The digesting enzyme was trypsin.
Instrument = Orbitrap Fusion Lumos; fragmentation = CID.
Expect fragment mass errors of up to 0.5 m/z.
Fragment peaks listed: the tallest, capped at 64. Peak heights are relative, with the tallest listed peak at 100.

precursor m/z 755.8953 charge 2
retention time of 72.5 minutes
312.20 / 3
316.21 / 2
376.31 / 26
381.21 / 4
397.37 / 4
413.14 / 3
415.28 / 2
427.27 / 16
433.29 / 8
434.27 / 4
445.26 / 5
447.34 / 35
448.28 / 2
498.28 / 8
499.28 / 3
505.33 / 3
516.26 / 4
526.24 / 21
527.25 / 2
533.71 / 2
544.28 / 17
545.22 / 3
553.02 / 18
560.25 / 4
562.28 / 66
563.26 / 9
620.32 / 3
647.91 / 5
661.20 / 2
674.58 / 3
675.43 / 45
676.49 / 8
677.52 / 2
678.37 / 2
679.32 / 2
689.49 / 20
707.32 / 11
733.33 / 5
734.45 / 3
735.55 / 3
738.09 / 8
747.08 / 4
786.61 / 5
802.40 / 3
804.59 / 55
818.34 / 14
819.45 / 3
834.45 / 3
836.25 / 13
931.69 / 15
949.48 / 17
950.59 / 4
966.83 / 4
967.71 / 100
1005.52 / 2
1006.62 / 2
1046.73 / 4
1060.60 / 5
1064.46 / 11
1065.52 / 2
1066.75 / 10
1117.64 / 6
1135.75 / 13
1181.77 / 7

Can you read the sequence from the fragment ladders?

For the precursor at m/z 755.8953 in charge state 2+, the neutral mass is 1509.776 Da.

Stepping through the y ions from the C-terminus, beginning from water plus a proton (19.018):
y1 376.31: +357.29 = K(+229.16)
y2 447.34: +71.03 = A
y3 562.28: +114.94 = D
y4 675.43: +113.15 = L/I
y5 804.59: +129.16 = E
y6 967.71: +163.12 = Y
y7 1066.75: +99.04 = V
y8 1181.77: +115.02 = D
From the last y ion to the intact peptide (MH+): 329.01 = a stretch of undetermined residues

Stepping through the b ions from the N-terminus, beginning from a proton (1.007):
b? 445.26: +444.25 = maybe K(+229.16) + S; order not shown
b? 544.28: +99.02 = V
b? 707.32: +163.04 = Y
b? 836.25: +128.93 = E
b? 949.48: +113.23 = L/I
b? 1064.46: +114.98 = D
b? 1135.75: +71.29 = A
Last b -> MH+ - H2O (whole peptide): 357.02 = K(+229.16)

These steps get as far as <gap 329.01>DVYELDAK[TMT6plex], leaving the gaps open. I and L are not distinguished.

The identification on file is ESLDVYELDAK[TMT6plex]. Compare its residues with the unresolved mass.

ESL weighs 329.159, for the gap of 329.01.
Peptide mass: 1509.777 Da (calculated).

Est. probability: 0.99
Fragment annotation: b3-H2O (312.20), y1 (376.31), b4-H2O (427.27), b4 (445.26), y2 (447.34), y2 M+1 (448.28), a5 (516.26), b5-H2O (526.24), b5-H2O M+1 (527.25), b5 (544.28), b5 M+1 (545.22), y3 (562.28), y3 M+1 (563.26), y9++ (647.91), y4 (675.43), y4 M+1 (676.49), a6 (679.32), b6-H2O (689.49), b6 (707.32), y5-H2O (786.61), y5 (804.59), b7-H2O (818.34), b7-H2O M+1 (819.45), b7 (836.25), b8 (949.48), y6 (967.71), b9 (1064.46), b9 M+1 (1065.52), y7 (1066.75), b10-H2O (1117.64), b10 (1135.75), y8 (1181.77)